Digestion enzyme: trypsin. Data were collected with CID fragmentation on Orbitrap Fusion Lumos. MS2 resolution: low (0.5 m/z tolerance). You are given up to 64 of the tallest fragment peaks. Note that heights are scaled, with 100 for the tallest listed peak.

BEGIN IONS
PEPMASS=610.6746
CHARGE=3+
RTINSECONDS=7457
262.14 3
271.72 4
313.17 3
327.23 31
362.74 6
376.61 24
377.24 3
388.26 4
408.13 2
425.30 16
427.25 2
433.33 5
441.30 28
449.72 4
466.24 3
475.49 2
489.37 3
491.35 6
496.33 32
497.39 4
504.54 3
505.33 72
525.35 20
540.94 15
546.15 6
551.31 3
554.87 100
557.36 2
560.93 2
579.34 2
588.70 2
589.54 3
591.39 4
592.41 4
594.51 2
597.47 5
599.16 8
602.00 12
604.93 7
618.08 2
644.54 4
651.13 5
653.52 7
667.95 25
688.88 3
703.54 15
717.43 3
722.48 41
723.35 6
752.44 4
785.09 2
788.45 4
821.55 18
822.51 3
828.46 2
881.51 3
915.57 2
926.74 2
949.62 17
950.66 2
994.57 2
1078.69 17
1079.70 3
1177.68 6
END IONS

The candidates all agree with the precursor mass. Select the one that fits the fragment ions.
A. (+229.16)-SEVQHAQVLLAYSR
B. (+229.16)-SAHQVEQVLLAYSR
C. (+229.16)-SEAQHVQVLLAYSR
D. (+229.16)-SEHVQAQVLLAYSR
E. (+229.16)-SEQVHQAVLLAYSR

B, namely (+229.16)-SAHQVEQVLLAYSR. Matched b and y ion counts: 16 for A, 24 for B, 15 for C, 15 for D and 12 for E.

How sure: secure, 99%
Assigned peaks: y2 262.14 | b4^2 327.23 | b5^2 376.61 | b2 388.26 | y3 425.30 | b6^2 441.30 | y8^2 475.49 | y4 496.33 | b7^2 505.33 | b3 525.35 | b8^2 554.87 | y10^2 589.54 | y5-H2O 591.39 | b10^2 667.95 | b11^2 703.54 | y6 722.48 | y6 isotope 723.35 | b5 752.44 | b12^2 785.09 | y7 821.55 | y7 isotope 822.51 | b6 881.51 | y8 949.62 | y8 isotope 950.66 | y9 1078.69 | y9 isotope 1079.70 | y10 1177.68